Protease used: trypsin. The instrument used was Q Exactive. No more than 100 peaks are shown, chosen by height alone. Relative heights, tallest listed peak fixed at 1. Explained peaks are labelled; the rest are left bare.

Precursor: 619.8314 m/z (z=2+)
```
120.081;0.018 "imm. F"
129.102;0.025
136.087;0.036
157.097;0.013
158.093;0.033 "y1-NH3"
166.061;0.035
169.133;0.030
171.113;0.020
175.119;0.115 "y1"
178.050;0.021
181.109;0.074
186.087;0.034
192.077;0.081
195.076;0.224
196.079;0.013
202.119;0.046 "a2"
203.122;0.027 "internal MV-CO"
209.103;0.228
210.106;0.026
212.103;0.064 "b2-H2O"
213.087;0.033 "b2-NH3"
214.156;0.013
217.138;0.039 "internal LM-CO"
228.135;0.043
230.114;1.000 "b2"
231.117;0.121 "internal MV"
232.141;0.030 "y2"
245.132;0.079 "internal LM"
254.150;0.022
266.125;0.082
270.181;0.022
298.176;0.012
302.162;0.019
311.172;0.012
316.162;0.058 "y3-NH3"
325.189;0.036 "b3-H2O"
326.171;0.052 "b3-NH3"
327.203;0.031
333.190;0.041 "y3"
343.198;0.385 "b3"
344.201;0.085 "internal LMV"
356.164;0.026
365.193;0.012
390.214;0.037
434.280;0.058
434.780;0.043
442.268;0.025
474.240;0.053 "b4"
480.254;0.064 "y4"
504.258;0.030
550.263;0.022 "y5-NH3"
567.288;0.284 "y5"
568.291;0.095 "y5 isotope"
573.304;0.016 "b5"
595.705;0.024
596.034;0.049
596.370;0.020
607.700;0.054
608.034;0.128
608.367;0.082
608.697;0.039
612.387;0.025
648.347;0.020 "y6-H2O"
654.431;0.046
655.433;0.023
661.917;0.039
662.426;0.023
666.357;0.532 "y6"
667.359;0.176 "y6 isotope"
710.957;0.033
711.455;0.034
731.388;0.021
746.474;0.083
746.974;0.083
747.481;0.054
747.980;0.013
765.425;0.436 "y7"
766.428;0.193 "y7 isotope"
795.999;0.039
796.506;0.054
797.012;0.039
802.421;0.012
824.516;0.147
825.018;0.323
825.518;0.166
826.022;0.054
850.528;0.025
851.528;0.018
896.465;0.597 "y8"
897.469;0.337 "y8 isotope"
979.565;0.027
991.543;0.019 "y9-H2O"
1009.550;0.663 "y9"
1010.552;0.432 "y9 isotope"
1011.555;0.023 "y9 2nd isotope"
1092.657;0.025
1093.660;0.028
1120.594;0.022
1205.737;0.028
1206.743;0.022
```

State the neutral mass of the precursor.
1237.648 Da, obtained as 2 × (m/z − 1.00728).

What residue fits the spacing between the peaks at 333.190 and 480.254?
Gap of 147.064 observed, consistent with residue mass 147.068 for phenylalanine (F).

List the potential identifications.
TQLMVVSFTGR [almost certain, 99%]

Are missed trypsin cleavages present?
None.

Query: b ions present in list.
b2, b3, b4 and b5.

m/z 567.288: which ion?
m/z: 567.288 | Ion: y5 | Description: the last 5 residues (SFTGR), charge 1+

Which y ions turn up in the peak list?
y1, y2, y3, y4, y5, y6, y7, y8 and y9.